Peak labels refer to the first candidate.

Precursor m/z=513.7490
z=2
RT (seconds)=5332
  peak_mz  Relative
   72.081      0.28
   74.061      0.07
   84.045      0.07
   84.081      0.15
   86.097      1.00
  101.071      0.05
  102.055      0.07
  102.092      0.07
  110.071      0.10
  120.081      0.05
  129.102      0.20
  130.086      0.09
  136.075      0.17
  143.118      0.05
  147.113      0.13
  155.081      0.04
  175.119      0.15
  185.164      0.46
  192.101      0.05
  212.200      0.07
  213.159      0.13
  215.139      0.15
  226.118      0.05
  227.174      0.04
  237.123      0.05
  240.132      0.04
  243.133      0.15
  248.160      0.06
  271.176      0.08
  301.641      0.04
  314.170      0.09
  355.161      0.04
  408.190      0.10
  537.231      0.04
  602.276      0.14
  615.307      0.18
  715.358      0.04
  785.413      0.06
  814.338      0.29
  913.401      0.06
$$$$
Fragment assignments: imm L/I = 86.097, a2+ = 185.164, y7+ = 814.338, imm V = 72.081, y1-H2O+ = 129.102, imm Y = 136.075, imm K-NH3 = 84.081, y1+ = 147.113, b2+ = 213.159, y3+ = 408.190, y1-NH3+ = 130.086, imm E-H2O = 84.045, imm E = 102.055, imm T = 74.061, y2+ = 248.160, y8+ = 913.401, y4+ = 537.231
Possible peptides: {"IVGGYEC(+57.02)TK": 0.99}
PTMs: carbamidomethylation on C7
Calculated monoisotopic mass: 1025.4852 Da
Bonds covered: 6 of 8
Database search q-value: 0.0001
Protein's organism: Danio rerio
Order not fixed by the main ion series: G3-Y5

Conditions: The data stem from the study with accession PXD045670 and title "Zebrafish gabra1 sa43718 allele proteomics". The analysed material came from Danio rerio. Sample conditions: material: whole brain homogenate. Proteins were proteolysed with trypsin. The measurements were made on Q Exactive.